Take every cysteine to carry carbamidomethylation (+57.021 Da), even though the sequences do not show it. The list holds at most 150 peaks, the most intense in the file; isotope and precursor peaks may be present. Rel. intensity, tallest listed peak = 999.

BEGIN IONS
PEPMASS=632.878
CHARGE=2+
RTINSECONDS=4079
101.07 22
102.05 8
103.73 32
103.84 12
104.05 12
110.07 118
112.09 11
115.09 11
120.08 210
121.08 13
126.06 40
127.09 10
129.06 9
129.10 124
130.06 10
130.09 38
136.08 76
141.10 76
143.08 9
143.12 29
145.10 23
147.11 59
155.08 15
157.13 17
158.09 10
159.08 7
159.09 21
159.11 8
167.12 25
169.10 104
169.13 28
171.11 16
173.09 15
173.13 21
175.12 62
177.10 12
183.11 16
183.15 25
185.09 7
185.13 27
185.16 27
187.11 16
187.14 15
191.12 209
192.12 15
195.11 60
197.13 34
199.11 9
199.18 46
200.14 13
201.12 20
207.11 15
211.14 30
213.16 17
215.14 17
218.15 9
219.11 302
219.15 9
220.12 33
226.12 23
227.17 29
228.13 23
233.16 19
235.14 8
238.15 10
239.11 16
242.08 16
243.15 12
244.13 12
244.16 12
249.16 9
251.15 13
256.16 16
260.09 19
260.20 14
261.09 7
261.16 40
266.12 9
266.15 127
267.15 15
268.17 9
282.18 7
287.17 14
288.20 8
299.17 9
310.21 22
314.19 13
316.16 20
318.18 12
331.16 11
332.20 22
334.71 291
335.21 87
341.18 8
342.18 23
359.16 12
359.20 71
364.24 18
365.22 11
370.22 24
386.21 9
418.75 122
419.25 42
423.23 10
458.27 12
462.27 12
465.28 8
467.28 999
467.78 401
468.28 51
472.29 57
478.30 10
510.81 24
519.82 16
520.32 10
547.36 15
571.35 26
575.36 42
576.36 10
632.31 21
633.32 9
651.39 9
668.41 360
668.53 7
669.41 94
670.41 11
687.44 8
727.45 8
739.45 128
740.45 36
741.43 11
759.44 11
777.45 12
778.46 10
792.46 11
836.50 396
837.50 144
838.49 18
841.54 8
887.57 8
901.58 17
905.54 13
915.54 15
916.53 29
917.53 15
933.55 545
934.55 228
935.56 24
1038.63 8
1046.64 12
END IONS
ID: AFIPPAPVLPSR [0.99]
Formula: C61H97N15O14; Theoretical neutral mass: 1263.7339 Da; Explained intensity: 78%; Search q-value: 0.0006; Protein: Spondin-2 (SPON2, Q9BUD6); Protein positions: 250-261; Precursor neutral mass: 1263.741 Da; Stretches of unproven order: A1-F2, P10-S11
Ions assigned:
- y9++, 467.28
- y9, 933.55
- y9++ isotope, 467.78
- y8, 836.50
- y6, 668.41
- b2, 219.11
- y6++, 334.71
- y9 isotope, 934.55
- imm F, 120.08
- a2, 191.12
- y8 isotope, 837.50
- y7, 739.45
- PPA internal, 266.15
- y8++, 418.75
- PA internal, 169.10
- y6 isotope, 669.41
- y6++ isotope, 335.21
- PA-CO internal, 141.10
- y3, 359.20
- y1, 175.12
- PP internal, 195.11
- y4, 472.29
- y9++ 2nd isotope, 468.28
- PPAPVL internal, 575.36
- y8++ isotope, 419.25
- y7 isotope, 740.45
- PV internal, 197.13
- b2 isotope, 220.12
- IP internal, 211.14
- y9-NH3, 916.53
- PV-CO internal, 169.13
- VL-CO internal, 185.16
- y5, 571.35
- PP-CO internal, 167.12
- IP-CO internal, 183.15
- y9 2nd isotope, 935.56
- y7++, 370.22
- y3-NH3, 342.18
- PVL internal, 310.21
- b3, 332.20
- VL internal, 213.16
- y9-NH3 isotope, 917.53
- a2 isotope, 192.12
- y9-H2O, 915.54
- PPA internal isotope, 267.15
- imm F isotope, 121.08
- b3-H2O, 314.19
- y10, 1046.64
- y9-H2O++, 458.27
- PPAPV internal, 462.27
- PAPV internal, 365.22
- imm R-NH3, 112.09
- y6 2nd isotope, 670.41
- PAPVL internal, 478.30
- y1-NH3, 158.09
- PPAPVL internal isotope, 576.36
- y6-NH3, 651.39
- APV internal, 268.17
- PS internal, 185.09

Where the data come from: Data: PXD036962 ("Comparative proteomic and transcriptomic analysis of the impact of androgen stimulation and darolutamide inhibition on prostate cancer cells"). The sample was obtained from Homo sapiens. Sample conditions: strain: VCaP; material: prostate cancer cell line. Proteolysis: trypsin. How were the spectra acquired? On Q Exactive Plus, using HCD.